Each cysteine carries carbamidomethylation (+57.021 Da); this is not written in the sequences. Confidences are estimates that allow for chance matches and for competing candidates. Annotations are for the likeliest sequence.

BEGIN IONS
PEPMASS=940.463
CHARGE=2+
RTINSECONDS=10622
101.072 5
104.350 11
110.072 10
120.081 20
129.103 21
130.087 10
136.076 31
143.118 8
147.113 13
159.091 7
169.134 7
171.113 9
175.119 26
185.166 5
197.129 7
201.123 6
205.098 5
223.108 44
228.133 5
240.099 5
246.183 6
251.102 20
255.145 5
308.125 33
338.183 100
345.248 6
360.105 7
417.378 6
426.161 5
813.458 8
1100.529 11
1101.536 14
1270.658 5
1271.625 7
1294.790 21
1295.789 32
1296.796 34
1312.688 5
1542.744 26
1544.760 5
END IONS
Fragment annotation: y2 = 338.183; immonium Y = 136.076; y1 = 175.119; b14 = 1542.744; immonium F = 120.081; b3 = 360.105
Peptide call: DDEAAPFRPLITTDYR
Conf.: low, 60%
Other candidates: anything else, low, 40%
Precursor neutral mass: 1878.911 Da

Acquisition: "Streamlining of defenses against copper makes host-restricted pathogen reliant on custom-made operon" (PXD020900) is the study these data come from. Biological source: Bordetella bronchiseptica. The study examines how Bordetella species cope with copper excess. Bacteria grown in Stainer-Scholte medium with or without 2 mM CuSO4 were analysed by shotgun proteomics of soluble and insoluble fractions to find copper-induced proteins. Experimental condition: material: cells; medium: Stainer-Scholte medium. Proteins were digested with trypsin. Recorded on Q Exactive.